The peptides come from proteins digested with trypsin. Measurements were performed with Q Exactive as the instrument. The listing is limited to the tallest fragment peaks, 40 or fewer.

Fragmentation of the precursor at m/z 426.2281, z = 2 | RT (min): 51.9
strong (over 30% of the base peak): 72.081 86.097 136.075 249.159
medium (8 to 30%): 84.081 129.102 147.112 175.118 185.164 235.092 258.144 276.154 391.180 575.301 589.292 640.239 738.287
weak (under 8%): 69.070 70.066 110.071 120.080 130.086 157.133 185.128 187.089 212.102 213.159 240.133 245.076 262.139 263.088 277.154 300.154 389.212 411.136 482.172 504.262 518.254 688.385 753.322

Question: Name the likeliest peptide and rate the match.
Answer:
#1 YIAIDEK (confidence 99%)

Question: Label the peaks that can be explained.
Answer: 86.097 [imm(L/I)]; 136.075 [imm(Y)]; 249.159 [a2]; 575.301 [y5]; 276.154 [y2]; 129.102 [y1-H2O]; 391.180 [y3]; 258.144 [y2-H2O]; 84.081 [imm(K-NH3)]; 147.112 [y1]; 300.154 [int. AID]; 277.154 [b2]; 185.128 [int. IA]; 157.133 [int. IA-CO]; 504.262 [y4]; 688.385 [y6]; 130.086 [y1-NH3]; 245.076 [int. DE]
Probable second peptide in the scan: IC[Methylthio]AEVDR/2 at m/z 426.19, with 175.118 [y1]; 263.088 [b2]; 389.212 [y3]; 518.254 [y4]; 589.292 [y5]; 738.287 [y6]